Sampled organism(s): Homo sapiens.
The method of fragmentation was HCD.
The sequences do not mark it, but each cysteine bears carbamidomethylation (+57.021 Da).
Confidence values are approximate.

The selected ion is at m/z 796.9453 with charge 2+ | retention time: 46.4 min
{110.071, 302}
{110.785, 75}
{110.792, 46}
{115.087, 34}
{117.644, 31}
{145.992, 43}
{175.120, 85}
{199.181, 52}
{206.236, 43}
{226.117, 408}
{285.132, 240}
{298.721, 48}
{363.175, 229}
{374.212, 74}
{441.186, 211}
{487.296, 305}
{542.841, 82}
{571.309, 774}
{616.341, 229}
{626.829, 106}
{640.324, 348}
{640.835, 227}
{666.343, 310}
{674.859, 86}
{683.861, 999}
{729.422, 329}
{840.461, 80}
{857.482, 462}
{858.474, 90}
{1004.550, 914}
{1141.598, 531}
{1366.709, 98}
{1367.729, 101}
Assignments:
imm. H	110.07
y1	175.12
a2	199.18
int. PQ	226.12
int. HF	285.13
int. PQH	363.18
y3	374.21
y4	487.30
y9^2+	571.31
y5	616.34
y10-NH3^2+	626.83
y11-H2O^2+	674.86
y11^2+	683.86
y6	729.42
y7-NH3	840.46
y7	857.48
y8	1004.55
y9	1141.60
y11	1366.71
Best hit: LLPQHFQLELAQR
How sure: 99%
Lower-ranked matches: none close
Molecular formula: C73H117N21O19
Theoretical neutral mass: 1591.8835 Da
Precursor error: -4.7 ppm
Backbone bonds with an ion: 9 of 12
Taxon: Homo sapiens
Observed mass: 1591.876 Da
Residues the ladder does not order: P3-Q4, A11-Q12